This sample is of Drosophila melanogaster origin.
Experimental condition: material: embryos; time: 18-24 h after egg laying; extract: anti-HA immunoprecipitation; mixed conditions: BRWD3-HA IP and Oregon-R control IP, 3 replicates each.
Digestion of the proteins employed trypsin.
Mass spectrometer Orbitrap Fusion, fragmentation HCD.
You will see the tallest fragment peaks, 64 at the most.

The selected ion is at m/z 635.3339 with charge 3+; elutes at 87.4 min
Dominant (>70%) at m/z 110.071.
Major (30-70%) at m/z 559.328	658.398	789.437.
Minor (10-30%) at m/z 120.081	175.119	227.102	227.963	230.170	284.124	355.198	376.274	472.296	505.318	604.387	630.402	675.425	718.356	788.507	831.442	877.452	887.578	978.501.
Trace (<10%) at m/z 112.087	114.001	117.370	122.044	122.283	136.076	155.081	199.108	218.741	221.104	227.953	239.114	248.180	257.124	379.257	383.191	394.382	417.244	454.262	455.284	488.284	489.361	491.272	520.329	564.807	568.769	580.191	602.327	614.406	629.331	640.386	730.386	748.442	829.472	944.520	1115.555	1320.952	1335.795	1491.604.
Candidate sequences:
#1 [+229.1629]-LESVMHTFQNAIER | 0.99
Elemental formula: C80[13C]4H135N22[15N]O25S
Calculated monoisotopic mass: 1902.9825 Da
Precursor mass error: -1.4 ppm
Explained intensity: 54%
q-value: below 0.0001
Organism: Drosophila melanogaster
Assignments: 110.071 = imm(H), 112.087 = imm(R-NH3), 120.081 = imm(F), 175.119 = y1, 221.104 = HT-H2O internal, 230.170 = whole tag, 239.114 = HT internal, 417.244 = y3, 472.296 = b2, 488.284 = y4, 559.328 = b3, 602.327 = y5, 629.331 = precursor-H2O+++, 630.402 = a4, 640.386 = b4-H2O, 658.398 = b4, 730.386 = y6, 789.437 = b5, 877.452 = y7, 978.501 = y8, 1115.555 = y9